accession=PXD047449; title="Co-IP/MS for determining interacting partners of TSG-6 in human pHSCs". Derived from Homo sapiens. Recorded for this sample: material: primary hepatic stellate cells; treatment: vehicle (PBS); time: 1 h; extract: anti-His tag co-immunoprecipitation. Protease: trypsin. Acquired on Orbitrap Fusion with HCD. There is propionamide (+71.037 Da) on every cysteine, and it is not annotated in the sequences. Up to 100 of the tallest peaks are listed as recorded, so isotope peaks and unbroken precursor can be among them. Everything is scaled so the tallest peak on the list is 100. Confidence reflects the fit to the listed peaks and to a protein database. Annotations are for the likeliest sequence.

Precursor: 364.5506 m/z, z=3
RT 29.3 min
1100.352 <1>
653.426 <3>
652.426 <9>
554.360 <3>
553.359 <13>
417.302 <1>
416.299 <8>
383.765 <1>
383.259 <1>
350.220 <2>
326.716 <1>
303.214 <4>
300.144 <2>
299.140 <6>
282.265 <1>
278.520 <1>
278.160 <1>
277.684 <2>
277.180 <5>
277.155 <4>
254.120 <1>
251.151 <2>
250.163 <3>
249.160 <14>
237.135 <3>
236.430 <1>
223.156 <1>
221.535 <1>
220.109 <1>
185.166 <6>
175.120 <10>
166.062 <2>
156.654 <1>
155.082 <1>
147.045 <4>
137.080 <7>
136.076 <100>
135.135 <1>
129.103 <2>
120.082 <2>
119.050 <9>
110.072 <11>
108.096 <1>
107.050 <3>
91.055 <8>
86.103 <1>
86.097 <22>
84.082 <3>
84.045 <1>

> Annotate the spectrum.
175.12 y1
303.21 y2
416.30 y3
553.36 y4
277.18 y4++
652.43 y5
326.72 y5++
383.26 y6++
299.14 a2
223.16 int(HL-CO)
237.14 int(VH)
249.16 int(YI-CO)
251.15 int(HL)
277.16 int(YI)
350.22 int(IVH)
84.08 imm(K-NH3)
86.10 imm(L/I)
110.07 imm(H)
136.08 imm(Y)
137.08 imm(Y) M+1
250.16 int(YI-CO) M+1
277.68 y4++ M+1
278.16 int(YI) M+1
300.14 a2 M+1
417.30 y3 M+1
554.36 y4 M+1
653.43 y5 M+1

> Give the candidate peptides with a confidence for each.
YYIVHLKR
Confidence: almost certain

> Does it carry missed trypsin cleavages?
1, namely after K7.